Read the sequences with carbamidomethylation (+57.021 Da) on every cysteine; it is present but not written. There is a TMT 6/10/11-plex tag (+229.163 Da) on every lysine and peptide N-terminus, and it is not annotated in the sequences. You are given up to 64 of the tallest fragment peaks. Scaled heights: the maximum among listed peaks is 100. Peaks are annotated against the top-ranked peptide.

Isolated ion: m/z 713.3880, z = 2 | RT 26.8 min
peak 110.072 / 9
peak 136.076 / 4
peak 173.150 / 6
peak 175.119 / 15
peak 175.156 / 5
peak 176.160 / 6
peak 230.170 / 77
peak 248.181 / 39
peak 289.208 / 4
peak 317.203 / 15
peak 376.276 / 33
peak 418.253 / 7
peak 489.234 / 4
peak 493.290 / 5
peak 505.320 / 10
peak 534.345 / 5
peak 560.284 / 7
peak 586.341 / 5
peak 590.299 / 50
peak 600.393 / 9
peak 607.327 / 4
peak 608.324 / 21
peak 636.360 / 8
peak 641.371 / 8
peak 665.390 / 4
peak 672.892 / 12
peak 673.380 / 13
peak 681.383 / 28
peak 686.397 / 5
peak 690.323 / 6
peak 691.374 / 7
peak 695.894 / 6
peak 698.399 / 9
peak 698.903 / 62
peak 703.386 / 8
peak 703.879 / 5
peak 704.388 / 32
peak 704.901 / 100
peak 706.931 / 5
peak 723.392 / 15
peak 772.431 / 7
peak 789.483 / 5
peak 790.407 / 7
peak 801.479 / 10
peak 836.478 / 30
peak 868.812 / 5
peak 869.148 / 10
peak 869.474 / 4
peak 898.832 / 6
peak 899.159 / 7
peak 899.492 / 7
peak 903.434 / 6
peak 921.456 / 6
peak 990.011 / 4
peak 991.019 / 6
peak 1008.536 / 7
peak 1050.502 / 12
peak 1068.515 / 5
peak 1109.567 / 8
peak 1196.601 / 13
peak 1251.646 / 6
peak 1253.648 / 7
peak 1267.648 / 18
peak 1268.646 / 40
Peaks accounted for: intact tag = 230.170 | b4 = 590.299 | y1 = 376.276 | prec-H2O^2 = 704.388 | y5 = 836.478 | b1 = 317.203 | y4 = 723.392 | b8 = 1050.502 | y2 = 505.320 | y8 = 1109.567 | y3 = 636.360 | b5 = 703.386 | b6 = 790.407 | y7 = 1008.536 | b2 = 418.253 | b7 = 921.456 | a1 = 289.208
Sequence: STGDISMEK - very high
Chemical formula: C54[13C]8H106N12[15N]2O21S | Monoisotopic mass: 1424.7587 Da | Explained intensity: 36% | Bonds covered: 7 of 8 | Protein: Serine/threonine-protein kinase N1 (Pkn1, Q63433) | Position in protein: 547-555 | Organism: Rattus norvegicus | Neutral mass: 1424.761 Da

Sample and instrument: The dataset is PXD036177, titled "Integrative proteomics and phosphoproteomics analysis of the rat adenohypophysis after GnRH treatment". The sample analysed here came from Rattus norvegicus. Experimental condition: material: adenohypophysis; multiplexed conditions: negative control and GnRH (gonadorelin) treated. Proteins were cut into peptides with trypsin. Note that the data were acquired on Q Exactive HF with HCD fragmentation.